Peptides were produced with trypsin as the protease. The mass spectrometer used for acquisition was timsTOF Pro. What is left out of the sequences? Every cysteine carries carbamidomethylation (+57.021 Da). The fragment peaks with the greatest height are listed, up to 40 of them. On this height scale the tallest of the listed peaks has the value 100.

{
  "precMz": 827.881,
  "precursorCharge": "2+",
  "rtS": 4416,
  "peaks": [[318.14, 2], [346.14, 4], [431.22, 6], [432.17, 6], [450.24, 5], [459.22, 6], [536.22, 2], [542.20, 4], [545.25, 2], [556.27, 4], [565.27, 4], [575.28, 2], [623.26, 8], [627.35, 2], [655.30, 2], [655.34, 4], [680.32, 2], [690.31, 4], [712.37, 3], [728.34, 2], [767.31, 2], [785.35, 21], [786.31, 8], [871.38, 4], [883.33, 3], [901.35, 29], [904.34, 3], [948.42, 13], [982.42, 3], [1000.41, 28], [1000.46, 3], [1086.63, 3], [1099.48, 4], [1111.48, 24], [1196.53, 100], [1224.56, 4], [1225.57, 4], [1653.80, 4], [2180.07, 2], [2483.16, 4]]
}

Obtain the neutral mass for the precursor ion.
It comes to 1653.747 Da, via (m/z − 1.00728) × 2.

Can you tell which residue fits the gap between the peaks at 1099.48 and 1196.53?
gap=97.05; residue=proline (P); residue mass=97.05

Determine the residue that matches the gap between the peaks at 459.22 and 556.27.
A gap of 97.05 fits proline (P), residue mass 97.05.

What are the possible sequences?
1. (-17.03)-QAYLPVVDYSNCSR, confident, 99%

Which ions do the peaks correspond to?
a3 at 318.14, b3 at 346.14, a4 at 431.22, b4 at 459.22, y4 at 536.22, b5 at 556.27, y5 at 623.26, a6 at 627.35, b6 at 655.34, y12-NH3^2 at 728.34, y6 at 786.31, y7-H2O at 883.33, y7 at 901.35, y8-H2O at 982.42, y8 at 1000.41, y9 at 1099.48, y10 at 1196.53
Probably mixed in: ASSGEIYYGYDGAFR (2+, m/z 828.37): b5 at 432.17, y4 at 450.24, b6 at 545.25, y5 at 565.27, y7 at 785.35, b8 at 871.38, y8 at 948.42, y9 at 1111.48, y10 at 1224.56